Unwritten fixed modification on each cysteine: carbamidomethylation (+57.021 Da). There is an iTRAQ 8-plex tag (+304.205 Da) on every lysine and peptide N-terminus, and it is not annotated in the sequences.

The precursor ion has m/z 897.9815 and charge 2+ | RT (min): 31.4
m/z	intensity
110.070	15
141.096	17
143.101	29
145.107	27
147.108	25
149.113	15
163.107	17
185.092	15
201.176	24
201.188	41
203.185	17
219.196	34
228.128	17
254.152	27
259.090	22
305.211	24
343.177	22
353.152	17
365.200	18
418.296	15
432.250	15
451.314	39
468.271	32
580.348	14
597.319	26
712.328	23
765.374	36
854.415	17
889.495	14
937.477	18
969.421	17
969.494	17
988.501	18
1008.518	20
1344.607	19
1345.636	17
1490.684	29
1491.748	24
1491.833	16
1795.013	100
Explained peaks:
- cleaved tag, 305.211
- y1, 451.314
- b1, 468.271
- b2, 597.319
- b3, 712.328
- b4-H2O, 765.374
- b5, 854.415
- b6, 969.421
- b9, 1344.607
Peptide call: YEDAADLFDK
Estimated probability: 0.90
Next best: none close
Modified residues: only the fixed ones; Theoretical neutral mass: 1793.9297 Da; Matched intensity: 25%; Bonds covered: 6 of 9; Measured neutral mass: 1793.948 Da; Order taken from the database: L7-D9

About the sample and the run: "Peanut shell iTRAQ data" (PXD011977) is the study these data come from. Sample: Arachis hypogaea. Experimental condition: run type: fraction series; material: shell; extract: high-pH reversed-phase peptide fraction; itraq channels: mixed treatment conditions. The enzyme used for digestion was trypsin. MS instrument: TripleTOF 5600.